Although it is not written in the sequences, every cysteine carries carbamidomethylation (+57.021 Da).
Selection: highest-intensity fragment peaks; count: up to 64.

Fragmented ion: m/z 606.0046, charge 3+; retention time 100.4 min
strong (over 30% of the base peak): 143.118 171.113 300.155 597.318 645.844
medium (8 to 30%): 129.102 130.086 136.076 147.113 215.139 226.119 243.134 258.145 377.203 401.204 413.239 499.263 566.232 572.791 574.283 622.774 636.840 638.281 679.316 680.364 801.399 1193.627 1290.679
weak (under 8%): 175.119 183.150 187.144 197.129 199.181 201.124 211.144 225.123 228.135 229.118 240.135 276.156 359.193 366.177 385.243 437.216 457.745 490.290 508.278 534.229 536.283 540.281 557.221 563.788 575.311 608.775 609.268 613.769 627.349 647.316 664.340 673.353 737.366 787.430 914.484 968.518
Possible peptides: {"AVELLPPQNVQHLTEK": "firm"}
PTMs: none; Elemental formula: C81H134N22O25; Precursor mass error: +1.6 ppm; Matched intensity: 72%; Cleavages seen: 11 of 15; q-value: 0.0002; Source protein: Survival of motor neuron-related-splicing factor 30 (tdrd-3, Q965Q9); Residues: 313-328; Order not shown by the fragments: A1-V2, P7-Q8, N9-Q11
Identified fragments:
147.11	y1
276.16	y2
377.20	y3
490.29	y4
627.35	y5
968.52	y8
1193.63	y10
597.32	y10^2
1290.68	y11
645.84	y11^2
171.11	b2
300.16	b3
413.24	b4
129.10	y1-H2O
130.09	y1-NH3
258.15	y2-H2O
359.19	y3-H2O
540.28	y9-NH3^2
636.84	y11-H2O^2
143.12	a2
385.24	a4
183.15	LP-CO internal
187.14	LT-CO internal
197.13	LT-H2O internal
201.12	VE-CO internal
211.14	LP internal
215.14	LT internal
225.12	EL-H2O internal
226.12	PQ internal
228.14	VQ internal
229.12	VE internal
243.13	EL internal
437.22	PPQN internal
536.28	PPQNV internal
664.34	PPQNVQ internal

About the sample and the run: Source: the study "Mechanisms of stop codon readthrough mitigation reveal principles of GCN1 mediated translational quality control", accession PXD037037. Species in the dataset: Caenorhabditis elegans and Homo sapiens. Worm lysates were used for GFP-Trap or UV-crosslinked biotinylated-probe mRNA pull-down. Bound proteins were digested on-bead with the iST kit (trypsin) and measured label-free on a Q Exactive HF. Digestion was done with trypsin. Setup: Q Exactive HF, HCD.